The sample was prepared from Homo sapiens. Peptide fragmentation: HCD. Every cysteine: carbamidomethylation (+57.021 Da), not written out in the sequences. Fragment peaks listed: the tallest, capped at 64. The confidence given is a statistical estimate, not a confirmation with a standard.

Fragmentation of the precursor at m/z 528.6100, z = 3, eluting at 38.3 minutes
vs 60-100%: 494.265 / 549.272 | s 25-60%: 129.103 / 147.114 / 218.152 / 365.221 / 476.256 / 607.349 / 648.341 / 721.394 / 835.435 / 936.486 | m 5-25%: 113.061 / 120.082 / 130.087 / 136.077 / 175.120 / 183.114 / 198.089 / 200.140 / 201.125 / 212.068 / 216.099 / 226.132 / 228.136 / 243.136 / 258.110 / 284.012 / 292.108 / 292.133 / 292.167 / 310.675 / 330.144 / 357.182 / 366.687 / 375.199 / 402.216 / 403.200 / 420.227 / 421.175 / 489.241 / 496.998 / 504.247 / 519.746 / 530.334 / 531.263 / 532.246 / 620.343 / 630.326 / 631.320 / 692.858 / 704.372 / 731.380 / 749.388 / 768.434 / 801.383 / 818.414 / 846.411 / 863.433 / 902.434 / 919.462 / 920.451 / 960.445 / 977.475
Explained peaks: imm F = 120.082, y1-H2O = 129.103, y1-NH3 = 130.087, imm Y = 136.077, y1 = 147.114, y3 2+ = 183.114, int TN-H2O = 198.089, y2-H2O = 200.140, y2-NH3 = 201.125, int TN = 216.099, y2 = 218.152, int NL = 228.136, int LE = 243.136, int QE = 258.110, int YQ = 292.133, b2 = 292.167, int TNN = 330.144, int QEV = 357.182, y3 = 365.221, b6-NH3 2+ = 366.687, b6 2+ = 375.199, b3-H2O = 402.216, b3-NH3 = 403.200, b3 = 420.227, int YQE = 421.175, y4-H2O = 476.256, b8 2+ = 489.241, y4 = 494.265, int NLEF = 504.247, b4-H2O = 531.263, b4-NH3 = 532.246, b4 = 549.272, y5 = 607.349, a5 = 620.343, b5-H2O = 630.326, b5-NH3 = 631.320, b5 = 648.341, y6-NH3 = 704.372, y6 = 721.394, b6-H2O = 731.380, b6 = 749.388, y7-NH3 = 818.414, y7 = 835.435, b7-NH3 = 846.411, b7 = 863.433, y8-NH3 = 919.462, y8 = 936.486, b8-NH3 = 960.445, b8 = 977.475
Plausible peptides:
1. KYQEVTNNLEFAK [99%]
Mods: none
Error: +5.7 ppm
Bond coverage: 11 of 12
Taxon: Homo sapiens
Precursor neutral mass: 1582.808 Da
Residues the ladder does not order: K1-Y2